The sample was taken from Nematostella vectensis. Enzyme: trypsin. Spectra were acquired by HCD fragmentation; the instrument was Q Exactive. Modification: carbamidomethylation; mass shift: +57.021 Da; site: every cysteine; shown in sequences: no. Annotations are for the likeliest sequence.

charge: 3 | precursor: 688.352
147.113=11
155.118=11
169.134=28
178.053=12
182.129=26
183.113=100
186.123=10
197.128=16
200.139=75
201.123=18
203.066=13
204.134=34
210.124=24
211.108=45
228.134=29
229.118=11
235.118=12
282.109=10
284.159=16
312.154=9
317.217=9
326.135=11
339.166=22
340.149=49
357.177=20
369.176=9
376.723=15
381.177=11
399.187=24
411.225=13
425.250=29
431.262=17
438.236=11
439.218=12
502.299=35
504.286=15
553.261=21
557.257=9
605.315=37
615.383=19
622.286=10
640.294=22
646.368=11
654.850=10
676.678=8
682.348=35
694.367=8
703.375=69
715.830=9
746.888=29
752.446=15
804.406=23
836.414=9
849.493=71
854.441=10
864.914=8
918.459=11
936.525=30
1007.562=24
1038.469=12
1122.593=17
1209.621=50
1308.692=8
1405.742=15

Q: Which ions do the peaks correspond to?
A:
200.14  a2+
849.49  y8+
703.38  y14++
1209.62  y12+
340.15  b3-NH3+
211.11  b2-NH3+
605.32  y12++
502.30  y5+
682.35  precursor-H2O+++
204.13  y2+
936.53  y9+
746.89  y15++
228.13  b2+
425.25  y8++
169.13  int(PV-CO)
399.19  int(VDSP)
1007.56  y10+
210.12  b2-H2O+
804.41  y16++
339.17  b3-H2O+
640.29  b6-H2O+
553.26  b5-H2O+
357.18  b3+
615.38  y6+
201.12  int(VE-CO)
431.26  y4+
1122.59  y11+
197.13  int(PV)
284.16  int(SPV)
504.29  y10++
376.72  y7++
1405.74  y14+
752.45  y7+
203.07  int(DS)
1038.47  b10-H2O+
439.22  b4-NH3+
235.12  int(PH)
229.12  int(VE)
438.24  b4-H2O+
646.37  int(PHIANI)
147.11  y1+
918.46  y18++
654.85  y13++
186.12  y2-H2O+
836.41  b8-H2O+
715.83  b14-H2O++
557.26  int(PVSDAS)
317.22  y3+
1308.69  y13+
694.37  y14-H2O++
864.91  b17-H2O++

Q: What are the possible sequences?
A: QVEVDSPVSDASPHIANIGK
Assignment confidence: 0.99

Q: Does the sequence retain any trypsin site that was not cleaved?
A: The peptide contains none.

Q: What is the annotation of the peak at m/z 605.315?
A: The ion observed at m/z 605.315 is y12++. It represents the last 12 residues (SDASPHIANIGK), charge 2+.

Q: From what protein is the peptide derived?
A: F-actin-capping protein subunit beta (capZ beta, I2G9C9), residues 196 to 215; number of other genes with the same peptide: 1.

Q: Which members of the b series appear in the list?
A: b2 and b3.